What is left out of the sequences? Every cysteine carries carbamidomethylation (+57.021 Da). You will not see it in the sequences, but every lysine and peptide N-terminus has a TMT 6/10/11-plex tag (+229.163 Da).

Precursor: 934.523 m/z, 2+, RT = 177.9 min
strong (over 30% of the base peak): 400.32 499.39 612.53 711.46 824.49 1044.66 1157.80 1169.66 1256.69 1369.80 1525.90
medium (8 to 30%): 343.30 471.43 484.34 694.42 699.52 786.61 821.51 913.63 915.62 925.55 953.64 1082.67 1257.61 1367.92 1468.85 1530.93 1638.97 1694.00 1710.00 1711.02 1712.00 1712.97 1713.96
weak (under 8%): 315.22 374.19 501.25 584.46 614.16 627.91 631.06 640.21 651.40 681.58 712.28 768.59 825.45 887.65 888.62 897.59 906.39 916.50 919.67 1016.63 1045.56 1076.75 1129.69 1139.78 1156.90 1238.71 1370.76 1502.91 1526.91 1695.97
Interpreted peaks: 315.22 = a1; 343.30 = b1; 400.32 = b2; 471.43 = a3; 484.34 = y3-NH3; 499.39 = b3; 501.25 = y3; 584.46 = a4; 612.53 = b4; 681.58 = b5-H2O; 694.42 = y5-NH3; 699.52 = b5; 711.46 = y5; 712.28 = y5 13C; 768.59 = b6-H2O; 786.61 = b6; 824.49 = y6; 825.45 = y6 13C; 887.65 = a7; 897.59 = b7-H2O; 915.62 = b7; 916.50 = b7 13C; 925.55 = precursor-H2O^2; 953.64 = y7; 1016.63 = a8; 1044.66 = b8; 1045.56 = b8 13C; 1082.67 = y8; 1129.69 = a9; 1139.78 = b9-H2O; 1157.80 = b9; 1169.66 = y9; 1238.71 = y10-H2O; 1256.69 = y10; 1257.61 = y10 13C; 1367.92 = b11; 1369.80 = y11; 1370.76 = y11 13C; 1468.85 = y12; 1502.91 = a12; 1525.90 = y13; 1526.91 = y13 13C; 1530.93 = b12; 1694.00 = b13
Assignment: LGVISSEELPLYYR - 0.99
Theoretical neutral mass: 1867.0294 Da; Share of listed intensity explained: 83%; Bonds covered: 12 of 13; Taxon: Homo sapiens; Measured neutral mass: 1867.031 Da

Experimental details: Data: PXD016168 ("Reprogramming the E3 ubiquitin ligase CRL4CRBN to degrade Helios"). The analysed material came from Homo sapiens. Sample conditions: run type: fraction series; strain: Jurkat; material: cells; health: T-cell acute lymphoblastic leukemia cell line; time: 4 hours; tmt channels: vehicle (DMSO) x3, ALV1 1 µM, ALV2 1 µM; fraction: 11. The proteins had been digested by trypsin. The spectra come from Orbitrap Fusion Lumos, and fragmentation was by CID. Fragments were measured at unit resolution, so match them within 0.5 m/z.